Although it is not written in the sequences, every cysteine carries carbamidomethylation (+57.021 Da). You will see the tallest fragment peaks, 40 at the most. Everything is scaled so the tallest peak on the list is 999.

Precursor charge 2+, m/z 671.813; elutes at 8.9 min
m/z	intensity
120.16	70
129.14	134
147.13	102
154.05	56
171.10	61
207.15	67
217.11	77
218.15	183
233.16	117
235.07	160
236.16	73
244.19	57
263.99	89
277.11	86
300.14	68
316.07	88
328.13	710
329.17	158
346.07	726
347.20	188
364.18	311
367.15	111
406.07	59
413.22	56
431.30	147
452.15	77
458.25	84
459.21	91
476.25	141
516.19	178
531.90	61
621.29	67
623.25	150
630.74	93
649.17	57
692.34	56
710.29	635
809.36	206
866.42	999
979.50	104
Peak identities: 866.42 [y8]; 346.07 [b3-H2O]; 710.29 [y6]; 364.18 [b3]; 809.36 [y7]; 347.20 [y3]; 218.15 [y2]; 516.19 [b5-H2O]; 623.25 [y5]; 476.25 [y4]; 129.14 [y1-H2O]; 979.50 [y9]; 147.13 [y1]; 459.21 [b4-H2O or y4-NH3]; 458.25 [y4-H2O]; 217.11 [b2]; 120.16 [imm. F]
Interpretation: ESM(+15.99)IGVSFEEAK - very strong
Share of listed intensity explained: 63%
Backbone bonds with an ion: 10 of 11
Residues whose order the peaks leave open: E1-S2

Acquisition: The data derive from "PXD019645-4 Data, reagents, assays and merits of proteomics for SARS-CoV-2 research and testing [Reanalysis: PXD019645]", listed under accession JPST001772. Proteins were digested with trypsin. Acquisition instrument: Orbitrap Fusion Lumos. Fragment masses are of low resolution, good to about 0.5 m/z.